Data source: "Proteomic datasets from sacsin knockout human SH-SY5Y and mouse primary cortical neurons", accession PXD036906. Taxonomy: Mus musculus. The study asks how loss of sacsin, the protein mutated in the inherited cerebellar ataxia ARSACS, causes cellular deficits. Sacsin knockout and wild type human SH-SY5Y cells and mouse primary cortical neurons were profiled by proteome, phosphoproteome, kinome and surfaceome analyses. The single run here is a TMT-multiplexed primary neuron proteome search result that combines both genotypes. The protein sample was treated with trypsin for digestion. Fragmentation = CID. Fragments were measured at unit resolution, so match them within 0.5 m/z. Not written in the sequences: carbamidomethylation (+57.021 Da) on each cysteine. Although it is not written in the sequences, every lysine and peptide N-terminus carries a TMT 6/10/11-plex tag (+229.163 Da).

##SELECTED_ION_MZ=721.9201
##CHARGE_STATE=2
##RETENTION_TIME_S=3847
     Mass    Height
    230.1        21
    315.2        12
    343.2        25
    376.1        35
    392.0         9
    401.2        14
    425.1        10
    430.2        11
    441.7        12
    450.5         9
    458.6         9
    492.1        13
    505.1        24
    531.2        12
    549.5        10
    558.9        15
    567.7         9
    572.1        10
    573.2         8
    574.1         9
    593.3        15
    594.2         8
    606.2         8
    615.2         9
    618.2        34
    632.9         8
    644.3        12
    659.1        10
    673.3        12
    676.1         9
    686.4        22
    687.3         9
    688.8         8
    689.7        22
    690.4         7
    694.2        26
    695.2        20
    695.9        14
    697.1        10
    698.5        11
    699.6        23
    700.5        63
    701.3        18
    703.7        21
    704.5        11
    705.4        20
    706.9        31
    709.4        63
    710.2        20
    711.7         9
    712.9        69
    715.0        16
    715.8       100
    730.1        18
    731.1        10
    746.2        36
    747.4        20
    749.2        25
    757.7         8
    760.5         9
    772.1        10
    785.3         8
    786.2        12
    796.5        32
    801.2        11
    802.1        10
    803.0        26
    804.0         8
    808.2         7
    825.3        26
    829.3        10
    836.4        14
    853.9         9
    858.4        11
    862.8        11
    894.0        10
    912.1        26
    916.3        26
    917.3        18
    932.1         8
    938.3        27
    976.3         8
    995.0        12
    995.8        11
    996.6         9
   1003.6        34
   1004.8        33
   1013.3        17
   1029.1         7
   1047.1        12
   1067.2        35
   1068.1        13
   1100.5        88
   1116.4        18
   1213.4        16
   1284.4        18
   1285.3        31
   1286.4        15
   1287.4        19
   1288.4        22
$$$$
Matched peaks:
376.1 y1
505.1 y2
618.2 y3
749.2 y4
1013.3 y6
1100.5 y7
343.2 b1
430.2 b2
531.2 b3
694.2 b4
825.3 b5
938.3 b6
1067.2 b7
676.1 b4-H2O
808.2 b5-NH3
315.2 a1
712.9 p-H2O++
1068.1 b7 isotope
Possible identities:
- ISTYMLEK [0.99]
Formula: C60[13C]8H113N11[15N]2O18S
Calculated monoisotopic mass: 1441.8256 Da
Precursor mass error: +0.0 ppm
Share of listed intensity explained: 26%
Cleavages seen: 7 of 7
Protein: Unconventional myosin-XVI (Myo16, Q5DU14)